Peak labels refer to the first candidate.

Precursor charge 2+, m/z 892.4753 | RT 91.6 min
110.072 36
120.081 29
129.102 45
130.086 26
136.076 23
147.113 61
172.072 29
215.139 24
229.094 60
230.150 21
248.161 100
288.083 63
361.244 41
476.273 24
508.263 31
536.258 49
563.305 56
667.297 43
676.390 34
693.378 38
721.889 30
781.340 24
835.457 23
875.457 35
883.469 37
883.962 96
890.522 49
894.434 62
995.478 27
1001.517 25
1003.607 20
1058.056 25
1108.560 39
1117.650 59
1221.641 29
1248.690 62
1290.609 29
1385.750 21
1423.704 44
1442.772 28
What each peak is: imm H = 110.072, y1-18 = 129.102, y1-17 = 130.086, y1 = 147.113, b2 = 172.072, int IT = 215.139, b3 = 229.094, y2-18 = 230.150, y2 = 248.161, y3 = 361.244, y4 = 476.273, a6 = 508.263, b6 = 536.258, y5 = 563.305, b7 = 667.297, y6 = 676.390, y12^2+ = 693.378, y13^2+ = 721.889, b8 = 781.340, y16^2+ = 835.457, precursor-18^2+ = 883.469, precursor-17^2+ = 883.962, y8 = 890.522, b9 = 894.434, b10 = 995.478, y9 = 1003.607, b11 = 1108.560, y10 = 1117.650, b12 = 1221.641, y11 = 1248.690, y12 = 1385.750, b14 = 1423.704, y13 = 1442.772
Call: NGGLGHMNITLLSDITK (confident)
Molecular formula: C76H130N22O25S
Calculated monoisotopic mass: 1782.9298 Da
Explained intensity: 86%
Bond coverage: 16 of 16
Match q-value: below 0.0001
Stretches of unproven order: none

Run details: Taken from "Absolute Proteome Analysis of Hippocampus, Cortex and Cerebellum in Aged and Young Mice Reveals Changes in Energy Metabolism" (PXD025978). This one is from Mus musculus. Experimental condition: strain: C57BL/10J; extract: SDS lysate, MED FASP LysC and trypsin digest. Protein digestion was performed with trypsin. The spectra come from Q Exactive HF, and fragmentation was by HCD.